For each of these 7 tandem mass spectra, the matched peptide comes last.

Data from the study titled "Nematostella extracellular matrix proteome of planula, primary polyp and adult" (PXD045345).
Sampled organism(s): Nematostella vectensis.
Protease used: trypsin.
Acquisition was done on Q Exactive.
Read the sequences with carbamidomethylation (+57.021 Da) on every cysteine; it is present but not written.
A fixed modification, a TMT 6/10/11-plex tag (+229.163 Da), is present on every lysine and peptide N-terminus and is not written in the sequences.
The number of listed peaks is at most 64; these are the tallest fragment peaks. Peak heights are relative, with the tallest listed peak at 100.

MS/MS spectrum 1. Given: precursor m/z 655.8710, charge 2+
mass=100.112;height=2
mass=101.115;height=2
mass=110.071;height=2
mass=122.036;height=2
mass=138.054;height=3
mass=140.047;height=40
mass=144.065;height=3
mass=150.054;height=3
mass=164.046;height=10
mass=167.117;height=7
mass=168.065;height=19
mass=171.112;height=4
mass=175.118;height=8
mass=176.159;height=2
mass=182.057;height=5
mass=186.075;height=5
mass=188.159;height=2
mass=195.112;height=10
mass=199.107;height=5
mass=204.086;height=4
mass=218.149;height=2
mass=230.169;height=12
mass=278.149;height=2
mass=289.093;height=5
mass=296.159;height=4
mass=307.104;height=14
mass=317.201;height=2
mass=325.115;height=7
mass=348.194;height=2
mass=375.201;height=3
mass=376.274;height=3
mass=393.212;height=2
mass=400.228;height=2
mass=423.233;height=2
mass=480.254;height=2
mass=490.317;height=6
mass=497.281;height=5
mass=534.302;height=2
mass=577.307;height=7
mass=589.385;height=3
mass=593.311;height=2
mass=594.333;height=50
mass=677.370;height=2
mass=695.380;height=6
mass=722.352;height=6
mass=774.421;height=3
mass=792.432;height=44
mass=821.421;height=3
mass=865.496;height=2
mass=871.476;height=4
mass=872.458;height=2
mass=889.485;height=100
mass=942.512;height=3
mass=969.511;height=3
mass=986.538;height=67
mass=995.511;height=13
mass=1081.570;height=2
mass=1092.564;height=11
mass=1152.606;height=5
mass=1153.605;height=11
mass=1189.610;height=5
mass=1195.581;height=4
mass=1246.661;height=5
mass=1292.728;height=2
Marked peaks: y1 (376.274) | y3 (490.317) | y4 (589.385) | y6 (865.496) | b1 (317.201) | b3 (593.311) | b4 (722.352) | b5 (821.421) | cleaved tag (230.169)
Leading candidate: SEFEVGGK
Certainty: 90%
Also possible: none close
Mass error: -0.7 ppm; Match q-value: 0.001; Species: Nematostella vectensis

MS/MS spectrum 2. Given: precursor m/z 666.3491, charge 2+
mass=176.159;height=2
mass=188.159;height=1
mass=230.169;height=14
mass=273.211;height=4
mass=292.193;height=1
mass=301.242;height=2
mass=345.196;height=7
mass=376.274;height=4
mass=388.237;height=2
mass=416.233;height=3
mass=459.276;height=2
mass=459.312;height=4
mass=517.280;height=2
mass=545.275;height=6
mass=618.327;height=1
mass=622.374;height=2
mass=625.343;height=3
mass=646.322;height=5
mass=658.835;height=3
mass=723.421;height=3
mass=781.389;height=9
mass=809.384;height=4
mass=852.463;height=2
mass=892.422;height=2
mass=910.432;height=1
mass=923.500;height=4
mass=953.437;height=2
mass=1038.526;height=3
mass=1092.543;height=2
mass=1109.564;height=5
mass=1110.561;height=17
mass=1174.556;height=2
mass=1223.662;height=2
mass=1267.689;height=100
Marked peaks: y1 (376.274) | b1 (345.196) | b2 (416.233) | b3 (545.275) | b4 (646.322) | b5 (809.384) | y2-CH4SO (459.312) | y3-CH4SO (622.374) | y4-CH4SO (723.421) | y5-CH4SO (852.463) | y6-CH4SO (923.500) | b6-CH4SO (892.422) | a2 (388.237) | a3 (517.280) | a4 (618.327) | a5 (781.389) | cleaved tag (230.169)
Leading candidate: DAETYM[+15.9949]K
Certainty: 90%
Also possible: none close
Mass error: -0.6 ppm; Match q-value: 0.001; Species: Nematostella vectensis

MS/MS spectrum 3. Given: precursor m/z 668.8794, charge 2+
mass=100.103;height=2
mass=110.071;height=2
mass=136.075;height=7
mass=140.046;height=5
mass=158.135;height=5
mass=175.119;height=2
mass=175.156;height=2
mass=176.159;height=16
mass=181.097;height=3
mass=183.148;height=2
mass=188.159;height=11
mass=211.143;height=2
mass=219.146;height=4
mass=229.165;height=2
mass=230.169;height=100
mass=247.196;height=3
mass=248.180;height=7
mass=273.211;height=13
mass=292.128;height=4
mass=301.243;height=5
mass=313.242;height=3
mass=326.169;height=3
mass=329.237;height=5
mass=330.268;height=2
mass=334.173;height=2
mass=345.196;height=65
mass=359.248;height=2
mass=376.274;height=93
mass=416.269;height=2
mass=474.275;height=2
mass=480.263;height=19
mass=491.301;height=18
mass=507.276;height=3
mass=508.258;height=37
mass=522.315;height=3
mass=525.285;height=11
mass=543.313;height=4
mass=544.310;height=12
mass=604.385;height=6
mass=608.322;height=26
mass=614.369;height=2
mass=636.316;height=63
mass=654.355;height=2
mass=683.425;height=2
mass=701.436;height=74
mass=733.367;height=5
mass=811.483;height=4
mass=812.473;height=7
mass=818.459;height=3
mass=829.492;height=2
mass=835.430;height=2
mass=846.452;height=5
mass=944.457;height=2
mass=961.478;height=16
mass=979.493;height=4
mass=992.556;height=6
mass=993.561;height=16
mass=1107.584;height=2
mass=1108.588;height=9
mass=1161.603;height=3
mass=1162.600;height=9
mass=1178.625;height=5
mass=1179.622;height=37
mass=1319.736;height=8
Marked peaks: y1 (376.274) | y2 (491.301) | y3 (604.385) | y4 (701.436) | y5 (829.492) | y6 (992.556) | b1 (345.196) | b2 (508.258) | b3 (636.316) | b4 (733.367) | b5 (846.452) | b6 (961.478) | y1-NH3 (359.248) | y2-NH3 (474.275) | y4-H2O (683.425) | y5-H2O (811.483) | y5-NH3 (812.473) | b6-NH3 (944.457) | a2 (480.263) | a3 (608.322) | a5 (818.459) | int PL-CO (183.148) | int PL (211.143) | int YQ (292.128) | int PLD (326.169) | Imm-Y (136.075) | cleaved tag (230.169)
Leading candidate: DYQPLDK
Certainty: 99%
Also possible: none close
Mass error: +0.2 ppm; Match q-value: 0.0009; Species: Nematostella vectensis

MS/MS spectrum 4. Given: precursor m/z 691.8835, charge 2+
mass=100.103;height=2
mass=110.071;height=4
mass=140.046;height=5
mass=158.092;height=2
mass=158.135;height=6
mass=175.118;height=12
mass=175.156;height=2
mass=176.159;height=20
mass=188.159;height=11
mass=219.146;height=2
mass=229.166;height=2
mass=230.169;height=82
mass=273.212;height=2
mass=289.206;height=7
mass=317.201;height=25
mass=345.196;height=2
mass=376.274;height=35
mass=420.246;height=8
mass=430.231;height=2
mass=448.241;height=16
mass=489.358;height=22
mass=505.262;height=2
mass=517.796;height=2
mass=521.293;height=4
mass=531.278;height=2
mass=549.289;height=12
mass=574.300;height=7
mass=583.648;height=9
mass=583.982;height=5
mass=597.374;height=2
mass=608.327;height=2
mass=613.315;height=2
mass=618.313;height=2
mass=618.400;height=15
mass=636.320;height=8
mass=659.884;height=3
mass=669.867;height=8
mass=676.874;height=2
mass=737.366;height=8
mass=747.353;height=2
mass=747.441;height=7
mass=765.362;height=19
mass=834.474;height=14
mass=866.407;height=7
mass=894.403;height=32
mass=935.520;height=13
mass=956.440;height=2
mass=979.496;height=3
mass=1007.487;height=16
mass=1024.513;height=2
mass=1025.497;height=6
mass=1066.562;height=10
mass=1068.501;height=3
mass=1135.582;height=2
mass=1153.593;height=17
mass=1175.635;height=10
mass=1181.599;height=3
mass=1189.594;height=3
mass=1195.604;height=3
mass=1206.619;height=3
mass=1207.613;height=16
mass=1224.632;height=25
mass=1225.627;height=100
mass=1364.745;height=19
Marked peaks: y1 (376.274) | y2 (489.358) | y3 (618.400) | y4 (747.441) | y5 (834.474) | y6 (935.520) | y7 (1066.562) | b1 (317.201) | b2 (448.241) | b3 (549.289) | b4 (636.320) | b5 (765.362) | b6 (894.403) | b7 (1007.487) | b2-H2O (430.231) | b3-H2O (531.278) | b4-H2O (618.313) | b5-H2O (747.353) | a1 (289.206) | a2 (420.246) | a3 (521.293) | a4 (608.327) | a5 (737.366) | a6 (866.407) | a7 (979.496) | cleaved tag (230.169)
Leading candidate: SMTSEELK
Certainty: 99%
Also possible: none close
Mass error: -0.3 ppm; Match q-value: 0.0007; Species: Nematostella vectensis

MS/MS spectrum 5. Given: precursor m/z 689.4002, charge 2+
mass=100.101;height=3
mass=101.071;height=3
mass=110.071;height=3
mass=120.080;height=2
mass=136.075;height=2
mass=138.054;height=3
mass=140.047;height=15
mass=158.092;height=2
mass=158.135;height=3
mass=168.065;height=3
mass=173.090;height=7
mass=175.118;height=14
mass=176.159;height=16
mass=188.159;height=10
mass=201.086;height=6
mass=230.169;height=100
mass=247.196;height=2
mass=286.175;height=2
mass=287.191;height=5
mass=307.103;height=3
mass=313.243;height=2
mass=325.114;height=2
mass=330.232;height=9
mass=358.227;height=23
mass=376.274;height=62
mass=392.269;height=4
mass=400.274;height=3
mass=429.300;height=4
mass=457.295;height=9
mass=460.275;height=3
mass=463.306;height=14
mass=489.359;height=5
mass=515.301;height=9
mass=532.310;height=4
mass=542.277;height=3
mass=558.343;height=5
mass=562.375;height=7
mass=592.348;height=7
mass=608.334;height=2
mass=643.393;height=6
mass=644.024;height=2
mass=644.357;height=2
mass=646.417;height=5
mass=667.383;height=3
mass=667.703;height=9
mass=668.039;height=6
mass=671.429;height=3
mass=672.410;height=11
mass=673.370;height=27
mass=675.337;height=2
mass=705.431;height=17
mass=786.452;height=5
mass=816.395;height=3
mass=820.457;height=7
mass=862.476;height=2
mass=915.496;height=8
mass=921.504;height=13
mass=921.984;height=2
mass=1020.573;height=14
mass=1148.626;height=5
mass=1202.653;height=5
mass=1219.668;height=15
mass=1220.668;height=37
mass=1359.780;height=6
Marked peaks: y1 (376.274) | y2 (463.306) | y3 (592.348) | y4 (705.431) | y5 (820.457) | y6 (921.504) | y7 (1020.573) | b1 (358.227) | b2 (457.295) | b3 (558.343) | b4 (673.370) | b5 (786.452) | b6 (915.496) | a1 (330.232) | a2 (429.300) | Imm-Q (101.071) | cleaved tag (230.169)
Leading candidate: QVTDIESK
Certainty: 99%
Also possible: none close
Mass error: -4.2 ppm; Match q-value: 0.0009; Species: Nematostella vectensis

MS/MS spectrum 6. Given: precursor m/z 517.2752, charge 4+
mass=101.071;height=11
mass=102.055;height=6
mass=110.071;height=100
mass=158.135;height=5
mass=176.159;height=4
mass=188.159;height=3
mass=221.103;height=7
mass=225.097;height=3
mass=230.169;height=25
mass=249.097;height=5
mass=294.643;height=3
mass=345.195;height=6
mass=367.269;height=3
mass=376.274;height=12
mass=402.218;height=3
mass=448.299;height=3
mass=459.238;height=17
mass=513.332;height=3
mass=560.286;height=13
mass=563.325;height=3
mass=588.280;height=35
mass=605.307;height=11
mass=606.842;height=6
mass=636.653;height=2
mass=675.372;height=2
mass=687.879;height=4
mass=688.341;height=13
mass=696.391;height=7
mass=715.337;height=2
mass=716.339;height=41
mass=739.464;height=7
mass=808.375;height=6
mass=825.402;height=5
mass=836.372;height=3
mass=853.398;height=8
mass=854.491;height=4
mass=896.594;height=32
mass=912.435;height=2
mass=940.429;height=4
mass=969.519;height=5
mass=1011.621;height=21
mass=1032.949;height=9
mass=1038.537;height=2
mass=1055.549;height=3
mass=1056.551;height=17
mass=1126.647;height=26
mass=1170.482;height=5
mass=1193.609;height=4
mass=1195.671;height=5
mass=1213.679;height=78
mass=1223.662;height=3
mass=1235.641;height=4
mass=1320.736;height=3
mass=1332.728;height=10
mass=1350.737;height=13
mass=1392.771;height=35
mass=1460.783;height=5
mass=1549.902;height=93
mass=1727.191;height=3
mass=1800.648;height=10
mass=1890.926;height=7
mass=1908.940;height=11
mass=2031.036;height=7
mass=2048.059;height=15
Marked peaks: y1 (376.274) | y2++ (367.269) | y3 (896.594) | y4 (1011.621) | y5 (1126.647) | y6 (1213.679) | y7 (1350.737) | b1 (345.195) | b2 (402.218) | b3 (459.238) | b4 (588.280) | b5 (716.339) | b6 (853.398) | b7 (940.429) | b9 (1170.482) | y6-H2O (1195.671) | y7-H2O (1332.728) | y8-H2O (1460.783) | b6-NH3 (836.372) | a4 (560.286) | a5 (688.341) | a6 (825.402) | a7 (912.435) | int HS (225.097) | Imm-Q (101.071) | Imm-E (102.055) | Imm-H (110.071) | cleaved tag (230.169)
Leading candidate: DGGEQHSDDYKK
Certainty: 99%
Also possible: none close
Mass error: +1.6 ppm; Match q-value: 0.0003; Species: Nematostella vectensis

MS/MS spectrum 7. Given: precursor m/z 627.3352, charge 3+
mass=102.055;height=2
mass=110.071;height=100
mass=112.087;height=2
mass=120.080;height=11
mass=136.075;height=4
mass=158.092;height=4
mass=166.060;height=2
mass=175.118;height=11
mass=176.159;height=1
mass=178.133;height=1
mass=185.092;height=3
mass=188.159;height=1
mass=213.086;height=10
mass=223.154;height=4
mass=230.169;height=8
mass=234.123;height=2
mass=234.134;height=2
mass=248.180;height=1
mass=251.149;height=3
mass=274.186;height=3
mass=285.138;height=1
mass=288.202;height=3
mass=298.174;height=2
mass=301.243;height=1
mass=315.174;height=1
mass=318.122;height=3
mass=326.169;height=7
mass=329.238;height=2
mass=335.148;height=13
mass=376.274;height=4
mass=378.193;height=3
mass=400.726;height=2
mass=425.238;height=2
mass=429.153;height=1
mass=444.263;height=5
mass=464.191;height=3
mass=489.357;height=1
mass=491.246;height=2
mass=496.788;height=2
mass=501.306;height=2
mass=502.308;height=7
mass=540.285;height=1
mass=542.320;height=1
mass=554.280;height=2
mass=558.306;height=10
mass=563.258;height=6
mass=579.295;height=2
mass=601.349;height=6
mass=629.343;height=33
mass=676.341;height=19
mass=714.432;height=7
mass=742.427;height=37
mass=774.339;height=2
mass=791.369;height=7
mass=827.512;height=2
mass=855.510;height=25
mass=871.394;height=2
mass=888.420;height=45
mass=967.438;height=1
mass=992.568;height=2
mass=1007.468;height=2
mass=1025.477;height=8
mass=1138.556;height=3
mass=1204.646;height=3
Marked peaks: y1 (175.118) | y2 (335.148) | y3 (464.191) | y4 (563.258) | y5 (676.341) | y6 (791.369) | y7 (888.420) | y8 (1025.477) | y9 (1138.556) | b1 (329.238) | b2 (444.263) | b3 (558.306) | b4 (629.343) | b5 (742.427) | b6 (855.510) | b7 (992.568) | b7++ (496.788) | b9 (1204.646) | y1-NH3 (158.092) | y2-NH3 (318.122) | y6-NH3 (774.339) | y7-NH3 (871.394) | y8-H2O (1007.468) | a1 (301.243) | a4 (601.349) | a5 (714.432) | a6 (827.512) | int PD-CO (185.092) | int PD (213.086) | int LH-CO (223.154) | int LH (251.149) | int PDI (326.169) | int PDIV (425.238) | int PDIVE (554.280) | Imm-E (102.055) | Imm-H (110.071) | Imm-R-NH3 (112.087) | cleaved tag (230.169)
Leading candidate: VDNAILHPDIVECR
Certainty: 99%
Also possible: none close
Mass error: +0.7 ppm; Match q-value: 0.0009; Species: Nematostella vectensis